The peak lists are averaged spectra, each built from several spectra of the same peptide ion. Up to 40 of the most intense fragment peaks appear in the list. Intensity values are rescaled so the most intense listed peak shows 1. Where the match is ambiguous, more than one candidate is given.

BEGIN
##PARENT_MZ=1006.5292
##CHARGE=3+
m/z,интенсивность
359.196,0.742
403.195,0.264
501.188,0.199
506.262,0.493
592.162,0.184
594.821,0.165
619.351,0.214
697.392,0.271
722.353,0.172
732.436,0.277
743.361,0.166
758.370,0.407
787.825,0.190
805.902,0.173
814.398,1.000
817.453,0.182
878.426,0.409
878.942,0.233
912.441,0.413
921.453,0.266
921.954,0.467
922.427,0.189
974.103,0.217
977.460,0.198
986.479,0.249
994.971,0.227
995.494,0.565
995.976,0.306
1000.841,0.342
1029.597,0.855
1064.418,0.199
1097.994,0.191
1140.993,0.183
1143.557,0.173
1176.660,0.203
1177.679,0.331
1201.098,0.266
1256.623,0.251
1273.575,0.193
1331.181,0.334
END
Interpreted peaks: y3 = 359.196, y4 = 506.262, y5 = 619.351, y6 = 732.436, y9 = 1029.597, y10 = 1176.660, b5 = 501.188, b11 = 1143.557, b17++ = 921.453, b18++ = 994.971, b23++ = 1256.623, b17-H2O++ = 912.441, b18-NH3++ = 986.479, prec-NH3+++ = 1000.841, b17++ M+1 = 921.954
Call: ADGEQKPFAQAELQLQSFPTVLLFPSR - 90%
Modified residues: none
Formula: C138H213N35O41
Matched intensity: 43%
Cleavages seen: 8 of 26
Residues the ladder does not order: A1-Q5, K6-A11, E12-S17, P19-V21, P25-R27

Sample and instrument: Sample origin: Zea mays. Which fragmentation method? CID.